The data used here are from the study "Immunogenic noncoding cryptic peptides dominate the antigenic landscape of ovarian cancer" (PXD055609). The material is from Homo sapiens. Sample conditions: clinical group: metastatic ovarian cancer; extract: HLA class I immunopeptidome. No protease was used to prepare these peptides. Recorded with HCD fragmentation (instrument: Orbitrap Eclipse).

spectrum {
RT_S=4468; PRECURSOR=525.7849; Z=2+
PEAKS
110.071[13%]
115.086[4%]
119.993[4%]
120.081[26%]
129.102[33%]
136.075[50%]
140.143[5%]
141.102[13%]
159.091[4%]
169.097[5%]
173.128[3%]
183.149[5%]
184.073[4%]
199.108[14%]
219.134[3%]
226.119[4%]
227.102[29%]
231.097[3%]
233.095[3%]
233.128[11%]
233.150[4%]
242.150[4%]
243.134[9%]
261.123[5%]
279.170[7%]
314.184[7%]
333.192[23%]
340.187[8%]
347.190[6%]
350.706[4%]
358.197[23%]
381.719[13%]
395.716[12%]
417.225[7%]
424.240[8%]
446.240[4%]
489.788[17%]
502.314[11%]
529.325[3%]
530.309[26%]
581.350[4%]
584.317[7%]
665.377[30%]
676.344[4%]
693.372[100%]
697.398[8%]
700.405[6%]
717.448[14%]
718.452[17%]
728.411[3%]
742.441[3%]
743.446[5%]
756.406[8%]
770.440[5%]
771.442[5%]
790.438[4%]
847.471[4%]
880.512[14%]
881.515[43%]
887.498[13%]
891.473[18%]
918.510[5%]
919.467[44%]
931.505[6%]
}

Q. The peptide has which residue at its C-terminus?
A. The residue is leucine or isoleucine (L/I).

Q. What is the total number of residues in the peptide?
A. Peptide length = 8 residues.

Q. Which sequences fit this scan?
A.
#1 YPRLYPEL (prob. 99%)

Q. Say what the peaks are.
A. immonium Y 136.075, a(2)+ 233.128, y(2)-H2O+ 243.134, b(2)+ 261.123, y(3)-H2O+ 340.187, b(5)++ 347.190, y(3)+ 358.197, b(6)++ 395.716, b(3)+ 417.225, a(4)+ 502.314, b(4)+ 530.309, a(5)+ 665.377, b(5)-NH3+ 676.344, b(5)+ 693.372, int. PRLYPE 756.406, y(7)+ 887.498, a(7)+ 891.473, b(7)+ 919.467